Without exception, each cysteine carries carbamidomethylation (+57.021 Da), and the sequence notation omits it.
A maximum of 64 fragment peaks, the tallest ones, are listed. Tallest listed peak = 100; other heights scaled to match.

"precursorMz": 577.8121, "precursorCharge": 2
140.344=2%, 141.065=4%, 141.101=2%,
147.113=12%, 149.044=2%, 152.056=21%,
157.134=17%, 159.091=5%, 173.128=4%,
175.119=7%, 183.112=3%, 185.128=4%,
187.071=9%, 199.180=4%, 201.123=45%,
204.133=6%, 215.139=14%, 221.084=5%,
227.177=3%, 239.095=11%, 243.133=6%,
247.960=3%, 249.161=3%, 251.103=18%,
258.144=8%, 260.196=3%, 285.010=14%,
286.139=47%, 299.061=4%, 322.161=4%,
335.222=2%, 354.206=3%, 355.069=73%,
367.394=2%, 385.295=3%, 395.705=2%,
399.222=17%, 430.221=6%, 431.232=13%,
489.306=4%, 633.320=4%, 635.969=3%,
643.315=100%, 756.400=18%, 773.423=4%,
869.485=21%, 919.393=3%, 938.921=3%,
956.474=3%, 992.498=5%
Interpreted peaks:
y1	175.119
y3	431.232
y5	643.315
y5++	322.161
y6	756.400
y7	869.485
b3	286.139
b4	399.222
a3	258.144
internal IL-CO	199.180
internal IL	227.177
Proposed sequence: DGILLPDQQR
Probability: 99%
PTMs: none; Chemical formula: C49H83N15O17; Precursor mass error: +0.4 ppm; Matched intensity: 42%; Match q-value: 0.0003; Source protein: RRM domain-containing protein (hrpf-1, Q9BIB7); Location: 151-160; Measured neutral mass: 1153.610 Da

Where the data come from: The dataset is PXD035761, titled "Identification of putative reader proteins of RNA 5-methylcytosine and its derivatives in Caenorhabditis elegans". The sample derives from Caenorhabditis elegans. The proteins underwent trypsin digestion. Run on Q Exactive. Peaks come from MaxQuant's processed lists, in which most multiply charged fragments are given as 1+.